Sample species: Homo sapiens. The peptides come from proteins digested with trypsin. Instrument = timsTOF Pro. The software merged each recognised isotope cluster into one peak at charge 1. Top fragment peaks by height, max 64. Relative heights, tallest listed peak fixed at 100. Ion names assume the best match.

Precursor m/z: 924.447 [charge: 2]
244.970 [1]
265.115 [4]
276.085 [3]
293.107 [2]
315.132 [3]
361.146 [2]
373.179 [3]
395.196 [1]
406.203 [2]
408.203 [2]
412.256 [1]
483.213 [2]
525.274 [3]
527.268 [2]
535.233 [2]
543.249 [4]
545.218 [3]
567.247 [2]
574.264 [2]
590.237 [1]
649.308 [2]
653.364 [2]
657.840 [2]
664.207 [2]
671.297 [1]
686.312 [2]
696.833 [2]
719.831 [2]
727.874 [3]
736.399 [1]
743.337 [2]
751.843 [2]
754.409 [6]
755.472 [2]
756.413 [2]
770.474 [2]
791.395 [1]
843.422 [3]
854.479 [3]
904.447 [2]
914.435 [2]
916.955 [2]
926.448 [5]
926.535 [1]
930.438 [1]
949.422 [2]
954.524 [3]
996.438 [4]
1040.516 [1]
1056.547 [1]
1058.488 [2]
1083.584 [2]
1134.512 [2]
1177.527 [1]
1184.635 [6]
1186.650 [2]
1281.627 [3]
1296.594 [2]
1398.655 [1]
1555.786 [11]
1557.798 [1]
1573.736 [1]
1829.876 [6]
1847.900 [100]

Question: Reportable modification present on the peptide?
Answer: Modifications to report: none.

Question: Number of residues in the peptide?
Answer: 15 residues in total.

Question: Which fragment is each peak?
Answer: y4 (525.274), y5 (653.364), y6 (754.409), y8 (954.524), y9 (1083.584), y10 (1184.635), y13 (1555.786), b2 (293.107), b3 (406.203), b4 (535.233), b13 (1573.736), y6-H2O (736.399), b10-H2O (1177.527), b12-H2O++ (696.833), a2 (265.115), prec (1847.900)

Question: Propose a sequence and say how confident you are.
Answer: YEIEETETVTKSYQK (0.99)

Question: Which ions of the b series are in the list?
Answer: b2, b3, b4 and b13.